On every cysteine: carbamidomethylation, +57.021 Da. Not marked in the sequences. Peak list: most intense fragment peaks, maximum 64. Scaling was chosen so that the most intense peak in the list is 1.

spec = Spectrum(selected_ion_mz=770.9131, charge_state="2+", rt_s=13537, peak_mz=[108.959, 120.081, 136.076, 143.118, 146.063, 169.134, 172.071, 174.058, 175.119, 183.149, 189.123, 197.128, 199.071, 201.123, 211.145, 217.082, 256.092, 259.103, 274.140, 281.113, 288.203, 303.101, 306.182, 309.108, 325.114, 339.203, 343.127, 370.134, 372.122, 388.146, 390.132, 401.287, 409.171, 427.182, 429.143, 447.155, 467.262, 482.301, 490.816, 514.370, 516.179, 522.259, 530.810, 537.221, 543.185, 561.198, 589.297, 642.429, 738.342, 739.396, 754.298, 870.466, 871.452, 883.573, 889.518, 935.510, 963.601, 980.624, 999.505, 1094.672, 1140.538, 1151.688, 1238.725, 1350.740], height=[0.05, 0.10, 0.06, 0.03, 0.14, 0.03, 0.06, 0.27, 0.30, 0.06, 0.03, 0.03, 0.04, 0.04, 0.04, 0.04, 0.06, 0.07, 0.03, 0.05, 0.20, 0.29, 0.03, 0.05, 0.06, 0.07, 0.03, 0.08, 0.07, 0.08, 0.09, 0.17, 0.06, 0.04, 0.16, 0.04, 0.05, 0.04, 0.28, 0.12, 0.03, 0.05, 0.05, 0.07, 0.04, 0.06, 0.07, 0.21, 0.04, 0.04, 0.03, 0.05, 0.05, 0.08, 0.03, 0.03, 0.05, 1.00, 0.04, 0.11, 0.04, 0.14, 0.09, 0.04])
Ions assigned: 175.119 y1 +R, 288.203 y2 +L, 401.287 y3 +L, 514.370 y4 +L, 642.429 y5 +Q, 883.573 y7 +LQ, 980.624 y8 +P, 490.816 y8++, 1094.672 y9 +N, 1151.688 y10 +G, 1238.725 y11 +S, 174.058 b1 +[+42.0106]-M, 303.101 b2 +E, 390.132 b3 +S, 447.155 b4 +G, 561.198 b5 +N, 1140.538 b10, 963.601 y8-NH3, 482.301 y8-NH3++, 1350.740 y12-NH3, 372.122 b3-H2O, 429.143 b4-H2O, 543.185 b5-H2O, 146.063 a1, 172.071 int(GN), 183.149 int(PL-CO), 199.071 int(ES-H2O), 211.145 int(PL), 217.082 int(ES), 259.103 int(SGN), 339.203 int(PLQ), 388.146 int(ESGN), 467.262 int(PLQQ)
Top candidate: [+42.0106]-MESGNPLQQLLLR
Probability correct: 99%
Chemical formula: C66H113N19O21S; Monoisotopic mass: 1539.8079 Da; Neutral mass: 1539.812 Da; Order not fixed by the main ion series: L7-Q8

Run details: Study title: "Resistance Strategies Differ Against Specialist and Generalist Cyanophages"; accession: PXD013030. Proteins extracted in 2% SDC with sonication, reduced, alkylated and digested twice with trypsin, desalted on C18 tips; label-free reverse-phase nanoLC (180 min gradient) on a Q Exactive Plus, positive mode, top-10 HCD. Sample details: organism: Synechococcus; treatment: cyanophage infection. Protease used: trypsin. Precursors were fragmented using HCD.